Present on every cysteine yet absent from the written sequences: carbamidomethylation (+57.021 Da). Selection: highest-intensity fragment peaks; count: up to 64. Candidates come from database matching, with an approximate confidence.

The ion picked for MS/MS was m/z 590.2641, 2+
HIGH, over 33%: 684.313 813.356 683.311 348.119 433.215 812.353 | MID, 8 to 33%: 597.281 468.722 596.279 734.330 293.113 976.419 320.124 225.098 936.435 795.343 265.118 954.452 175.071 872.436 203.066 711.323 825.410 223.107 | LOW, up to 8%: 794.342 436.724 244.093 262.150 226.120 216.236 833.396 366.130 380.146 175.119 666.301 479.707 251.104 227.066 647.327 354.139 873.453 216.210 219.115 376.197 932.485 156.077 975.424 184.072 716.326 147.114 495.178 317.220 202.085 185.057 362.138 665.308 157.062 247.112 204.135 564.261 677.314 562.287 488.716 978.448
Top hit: DQPQFQNM[+15.9949]R
Chance of being right: 90%
Other possibilities: none
Modifications: oxidation on M8; Molecular formula: C48H74N16O17S; Calculated monoisotopic mass: 1178.5139 Da; Precursor error: -0.2 ppm; Matched intensity: 12%; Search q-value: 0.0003
Annotation:
175.119,y1
227.066,b2-NH3
244.093,b2
436.724,y7-CH4SO++
468.722,y7++
564.261,y4
647.327,y5-CH4SO
711.323,y5
872.436,y7-CH4SO
936.435,y7
Likely also present: DSYESYGNSR (2+), giving b2 203.066, y2 262.150, b3 366.130, y3 376.197, y4 433.215, y5 596.279, y6 683.311, y7 812.353, y8 975.424

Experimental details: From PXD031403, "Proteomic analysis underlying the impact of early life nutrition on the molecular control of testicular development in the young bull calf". Sample from Bos taurus. Conditions of this sample: material: testes parenchyma. Digestion was done with trypsin. Instrument: Q Exactive; fragmentation: HCD.